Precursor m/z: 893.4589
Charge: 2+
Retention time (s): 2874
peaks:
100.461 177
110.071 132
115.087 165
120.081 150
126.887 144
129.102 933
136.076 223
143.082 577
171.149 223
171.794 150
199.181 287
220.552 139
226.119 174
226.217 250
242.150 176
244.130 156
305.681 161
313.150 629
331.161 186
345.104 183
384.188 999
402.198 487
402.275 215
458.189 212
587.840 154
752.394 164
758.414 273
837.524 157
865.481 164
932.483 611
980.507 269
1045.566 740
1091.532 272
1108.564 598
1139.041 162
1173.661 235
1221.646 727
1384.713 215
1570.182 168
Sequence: [Carbamyl]-VTSAYLQDIENAYKK
Probability: 0.90
Other possibilities: none in contention
Elemental formula: C79H124N20O27; Calculated monoisotopic mass: 1784.8945 Da; Cleavages seen: 9 of 14; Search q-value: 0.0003; Protein: NADH dehydrogenase [ubiquinone] 1 alpha subcomplex subunit 10, mitochondrial (Ndufa10, Q99LC3); Taxon: Mus musculus; Stretches of unproven order: E10-K15
Assigned peaks: 115.087 [a1] | 129.102 [y1-H2O] | 136.076 [immonium Y] | 143.082 [b1] | 226.119 [b2-H2O] | 242.150 [internal-LQ] | 244.130 [b2] | 313.150 [b3-H2O] | 331.161 [b3] | 384.188 [b4-H2O] | 402.198 [b4] | 752.394 [y6] | 865.481 [y7] | 980.507 [y8] | 1091.532 [y9-NH3] | 1108.564 [y9] | 1221.646 [y10] | 1384.713 [y11]

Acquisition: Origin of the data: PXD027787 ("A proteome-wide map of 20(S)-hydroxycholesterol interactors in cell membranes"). Taxon: Mus musculus. The sample: strain: NIH3T3; material: cell lysate; extract: biotinylated 20(S)-hydroxycholesterol probe pulldown. The protease used was trypsin. Fragmentation = HCD.